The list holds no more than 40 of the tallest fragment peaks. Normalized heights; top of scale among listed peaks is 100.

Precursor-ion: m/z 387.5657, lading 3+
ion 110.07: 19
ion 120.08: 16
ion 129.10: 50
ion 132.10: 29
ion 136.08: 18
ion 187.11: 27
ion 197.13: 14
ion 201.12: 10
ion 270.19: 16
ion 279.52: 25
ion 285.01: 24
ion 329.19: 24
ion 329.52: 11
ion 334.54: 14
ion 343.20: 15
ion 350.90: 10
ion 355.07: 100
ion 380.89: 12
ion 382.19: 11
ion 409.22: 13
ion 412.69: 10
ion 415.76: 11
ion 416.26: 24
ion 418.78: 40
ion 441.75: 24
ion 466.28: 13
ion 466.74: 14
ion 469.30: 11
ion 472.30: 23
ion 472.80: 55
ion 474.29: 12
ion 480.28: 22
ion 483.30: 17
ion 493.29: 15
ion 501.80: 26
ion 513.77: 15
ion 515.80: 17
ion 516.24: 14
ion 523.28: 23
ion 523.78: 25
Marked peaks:
ion	m/z
y1 +L	132.10
b2 +RL	270.19
Match: RLQKKVM(ox)EL (0.90)
Mods: oxidation on M7 | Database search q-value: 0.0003 | Source protein: Platelet-activating factor acetylhydrolase IB subunit beta (PAFAH1B1, P43034) | Residues: 60-68 | Species: Homo sapiens

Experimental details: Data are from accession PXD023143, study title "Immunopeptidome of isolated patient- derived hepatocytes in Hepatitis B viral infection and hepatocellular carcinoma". Taxonomy: Homo sapiens. Conditions of this sample: extract: HLA-I bound peptides (immunoprecipitation). Data were acquired on peptides that had not been treated with a protease. The peptide ions were fragmented by HCD; the mass spectrometer was Orbitrap Fusion Lumos.